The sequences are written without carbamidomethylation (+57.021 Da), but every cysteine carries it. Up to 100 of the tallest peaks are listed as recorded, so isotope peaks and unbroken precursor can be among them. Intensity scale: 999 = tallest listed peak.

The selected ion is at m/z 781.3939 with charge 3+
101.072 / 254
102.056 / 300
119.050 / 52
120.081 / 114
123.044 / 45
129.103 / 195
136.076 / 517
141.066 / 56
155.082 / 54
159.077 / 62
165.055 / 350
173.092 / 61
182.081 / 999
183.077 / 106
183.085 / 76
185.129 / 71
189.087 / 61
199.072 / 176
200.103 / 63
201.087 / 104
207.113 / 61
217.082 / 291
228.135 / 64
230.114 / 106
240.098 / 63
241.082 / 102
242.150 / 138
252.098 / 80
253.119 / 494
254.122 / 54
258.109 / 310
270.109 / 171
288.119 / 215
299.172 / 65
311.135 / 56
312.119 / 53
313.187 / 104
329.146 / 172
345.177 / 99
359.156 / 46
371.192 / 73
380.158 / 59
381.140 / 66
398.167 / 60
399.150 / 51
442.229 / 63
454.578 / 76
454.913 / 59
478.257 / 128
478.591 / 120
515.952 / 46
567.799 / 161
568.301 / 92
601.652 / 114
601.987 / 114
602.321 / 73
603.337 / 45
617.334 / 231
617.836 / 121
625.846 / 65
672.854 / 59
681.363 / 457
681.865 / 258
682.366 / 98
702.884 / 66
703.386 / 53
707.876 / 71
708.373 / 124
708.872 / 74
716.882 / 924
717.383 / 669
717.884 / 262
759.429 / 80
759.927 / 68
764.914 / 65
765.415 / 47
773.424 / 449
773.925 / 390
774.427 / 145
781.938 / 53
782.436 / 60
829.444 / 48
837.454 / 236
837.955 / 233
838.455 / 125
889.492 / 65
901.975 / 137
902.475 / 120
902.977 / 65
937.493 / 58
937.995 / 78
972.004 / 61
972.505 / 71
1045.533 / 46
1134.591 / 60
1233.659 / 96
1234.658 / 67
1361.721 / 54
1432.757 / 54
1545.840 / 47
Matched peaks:
182.081 y1 +Y
253.119 y2 +A
345.177 b3 +KTD
173.092 b3²⁺
889.492 b7
1134.591 b10 +SSA
567.799 b10²⁺
1233.659 b11 +V
617.334 b11²⁺
1361.721 b12 +Q
681.363 b12²⁺
1432.757 b13 +A
716.882 b13²⁺
1545.840 b14 +L
773.424 b14²⁺
837.454 b15²⁺ +Q
901.975 b16²⁺ +E
937.493 b17²⁺ +A
1045.533 b19²⁺ +SE
299.172 b5-NH3²⁺
672.854 b12-NH3²⁺
707.876 b13-H2O²⁺
708.373 b13-NH3²⁺
764.914 b14-NH3²⁺
972.004 b18-H2O²⁺
141.066 int(SA-H2O)
159.077 int(SA)
183.077 int(EA-H2O)
185.129 int(AL)
189.087 int(TD-CO)
199.072 int(TD-H2O)
200.103 int(QA)
201.087 int(EA)
217.082 int(TD)
228.135 int(VQ)
230.114 int(QE-CO)
240.098 int(QE-H2O)
242.150 int(LQ)
258.109 int(QE)
270.109 int(EAS-H2O)
288.119 int(EAS)
311.135 int(QEA-H2O)
313.187 int(QAL)
329.146 int(QEA)
359.156 int(ASEA)
371.192 int(LQE)
442.229 int(ALQE)
101.072 imm Q
102.056 imm E
120.081 imm F
136.076 imm Y
183.085 y1 iso1
254.122 y2 iso1
568.301 b10²⁺ iso1
617.836 b11²⁺ iso1
681.865 b12²⁺ iso1
682.366 b12²⁺ iso2
708.872 b13-NH3²⁺ iso1
717.383 b13²⁺ iso1
717.884 b13²⁺ iso2
765.415 b14-NH3²⁺ iso1
773.925 b14²⁺ iso1
774.427 b14²⁺ iso2
837.955 b15²⁺ iso1
838.455 b15²⁺ iso2
902.475 b16²⁺ iso1
902.977 b16²⁺ iso2
937.995 b17²⁺ iso1
972.505 b18-H2O²⁺ iso1
1234.658 b11 iso1
Top hit: KTDLRFQSSAVQALQEASEAY
Confidence: secure
Mods: none
Chemical formula: C101H160N28O36
Calculated monoisotopic mass: 2341.1550 Da
Matched intensity: 83%
Bond coverage: 12 of 20
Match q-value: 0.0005
Termini: one end was not made by the enzyme
Residues whose order the peaks leave open: K1-D3, L4-Q7, S8-A10, S18-E19

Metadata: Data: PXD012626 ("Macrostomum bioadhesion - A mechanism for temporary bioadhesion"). Sample from Macrostomum lignano. Sample conditions: strain: DV1; material: tail tissue; extract: deglycosylated. The protein sample was treated with Lys-N for digestion. The instrument in this experiment was Q Exactive; ions were fragmented by HCD.